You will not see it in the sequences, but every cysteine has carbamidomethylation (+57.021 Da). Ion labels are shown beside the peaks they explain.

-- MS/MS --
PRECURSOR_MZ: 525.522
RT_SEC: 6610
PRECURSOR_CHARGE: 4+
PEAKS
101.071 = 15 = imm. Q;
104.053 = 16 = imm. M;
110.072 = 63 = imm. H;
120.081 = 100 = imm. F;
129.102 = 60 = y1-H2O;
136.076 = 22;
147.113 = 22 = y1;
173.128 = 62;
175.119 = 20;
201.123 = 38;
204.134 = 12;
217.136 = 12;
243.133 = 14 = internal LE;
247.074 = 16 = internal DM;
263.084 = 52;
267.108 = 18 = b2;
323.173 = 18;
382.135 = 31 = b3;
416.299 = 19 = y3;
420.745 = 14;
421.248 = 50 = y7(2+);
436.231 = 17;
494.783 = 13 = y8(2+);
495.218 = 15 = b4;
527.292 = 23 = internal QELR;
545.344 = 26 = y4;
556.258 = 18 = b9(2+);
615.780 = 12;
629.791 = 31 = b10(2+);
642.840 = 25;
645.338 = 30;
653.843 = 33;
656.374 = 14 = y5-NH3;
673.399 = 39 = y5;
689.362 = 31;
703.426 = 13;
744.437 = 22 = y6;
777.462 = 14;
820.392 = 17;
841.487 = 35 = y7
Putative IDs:
1) HEDLKDMLEFPAQELRK - 99%
Mods: none
Chemical formula: C92H147N25O29S
Monoisotopic mass: 2098.0517 Da
Intensity explained: 60%
Bond coverage: 10 of 16
Protein match: Transcription elongation factor SPT5 (SUPT5H, O00267)
Protein positions: 454-470
Species: Homo sapiens
Stretches of unproven order: H1-E2, K5-E9, L15-R16

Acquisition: The sample is from Homo sapiens. The sample: strain: primary erythroid progenitor (CFU-E) cells; material: whole cell lysate; clinical group: healthy donor; treatment: unstimulated, growth factor deprived; method: label-free LC-MS/MS, Q Exactive. The proteins had been digested by trypsin. Fragmentation type: HCD.